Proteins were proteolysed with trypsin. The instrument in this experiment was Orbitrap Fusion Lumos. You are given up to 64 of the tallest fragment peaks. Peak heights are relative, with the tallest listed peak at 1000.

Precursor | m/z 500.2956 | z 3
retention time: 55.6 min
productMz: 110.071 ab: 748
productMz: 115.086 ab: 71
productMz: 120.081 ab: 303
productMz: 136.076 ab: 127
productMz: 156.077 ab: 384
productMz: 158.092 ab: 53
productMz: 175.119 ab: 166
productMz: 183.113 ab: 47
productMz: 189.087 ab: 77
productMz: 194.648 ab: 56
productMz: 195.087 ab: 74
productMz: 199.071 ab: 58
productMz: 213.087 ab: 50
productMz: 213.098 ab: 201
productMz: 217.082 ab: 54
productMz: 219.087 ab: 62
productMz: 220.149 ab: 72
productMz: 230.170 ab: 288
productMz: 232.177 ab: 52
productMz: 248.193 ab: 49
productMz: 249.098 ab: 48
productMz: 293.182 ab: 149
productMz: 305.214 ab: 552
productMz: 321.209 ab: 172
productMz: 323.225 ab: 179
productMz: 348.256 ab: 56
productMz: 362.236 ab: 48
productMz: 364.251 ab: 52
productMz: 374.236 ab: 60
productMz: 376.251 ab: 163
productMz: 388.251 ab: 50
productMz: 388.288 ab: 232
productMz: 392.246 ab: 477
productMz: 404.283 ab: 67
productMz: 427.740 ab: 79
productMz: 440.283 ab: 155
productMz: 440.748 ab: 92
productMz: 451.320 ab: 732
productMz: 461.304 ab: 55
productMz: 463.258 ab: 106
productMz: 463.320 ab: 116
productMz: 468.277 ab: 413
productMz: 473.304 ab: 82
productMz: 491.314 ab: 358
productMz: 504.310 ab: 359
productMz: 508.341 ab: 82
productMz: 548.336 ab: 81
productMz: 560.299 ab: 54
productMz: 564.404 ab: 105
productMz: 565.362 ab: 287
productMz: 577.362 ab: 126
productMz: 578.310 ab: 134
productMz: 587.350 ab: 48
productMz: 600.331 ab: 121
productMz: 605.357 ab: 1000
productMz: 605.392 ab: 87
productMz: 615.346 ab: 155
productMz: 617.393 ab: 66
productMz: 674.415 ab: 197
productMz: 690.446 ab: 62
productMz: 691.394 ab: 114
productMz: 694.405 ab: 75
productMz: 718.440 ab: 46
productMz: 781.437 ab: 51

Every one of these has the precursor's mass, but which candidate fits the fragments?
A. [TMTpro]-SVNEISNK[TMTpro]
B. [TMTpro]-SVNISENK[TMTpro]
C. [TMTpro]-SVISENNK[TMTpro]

B
Matches (b and y ions) = 5 for A, 8 for B and 4 for C.

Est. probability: 0.99
Fragment annotation:
cleaved tag 305.214
a1 364.251
b1 392.246
y1 451.320
a2 463.320
b2-H2O 473.304
b2 491.314
y2-NH3 548.336
y2 565.362
a3 577.362
b3-H2O 587.350
b3 605.357
a4 690.446
y3 694.405
b4 718.440
y4 781.437